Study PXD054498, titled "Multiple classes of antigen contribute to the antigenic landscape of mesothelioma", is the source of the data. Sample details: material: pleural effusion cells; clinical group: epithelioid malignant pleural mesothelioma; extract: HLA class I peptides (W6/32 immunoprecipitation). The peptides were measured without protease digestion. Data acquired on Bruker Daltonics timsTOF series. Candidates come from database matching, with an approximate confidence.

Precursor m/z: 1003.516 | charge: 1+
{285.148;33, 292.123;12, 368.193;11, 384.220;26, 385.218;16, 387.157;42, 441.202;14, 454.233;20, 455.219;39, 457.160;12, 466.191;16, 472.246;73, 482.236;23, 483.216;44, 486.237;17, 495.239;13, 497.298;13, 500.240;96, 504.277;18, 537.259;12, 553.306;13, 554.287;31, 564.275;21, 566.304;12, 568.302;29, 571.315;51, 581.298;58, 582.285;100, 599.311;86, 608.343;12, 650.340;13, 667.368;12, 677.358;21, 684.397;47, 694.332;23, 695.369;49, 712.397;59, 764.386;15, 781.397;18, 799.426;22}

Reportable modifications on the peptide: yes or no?
No modification to report.

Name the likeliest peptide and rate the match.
{"SQNGIVLSW": 0.99}

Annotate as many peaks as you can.
* 292.123 = y2
* 504.277 = y4
* 387.157 = b4
* 500.240 = b5
* 599.311 = b6
* 712.397 = b7
* 799.426 = b8
* 482.236 = b5-H2O
* 483.216 = b5-NH3
* 581.298 = b6-H2O
* 582.285 = b6-NH3
* 695.369 = b7-NH3
* 781.397 = b8-H2O
* 472.246 = a5
* 571.315 = a6
* 684.397 = a7
* 285.148 = int NGI
* 384.220 = int NGIV

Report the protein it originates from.
Activating transcription factor 7-interacting protein 1 (ATF7IP, Q6VMQ6), residues 1173 to 1181.

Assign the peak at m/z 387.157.
You are looking at b4 at m/z 387.157, which corresponds to the first 4 residues (SQNG), charge 1+.

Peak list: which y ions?
y2 and y4.

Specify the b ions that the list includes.
b4, b5, b6, b7 and b8.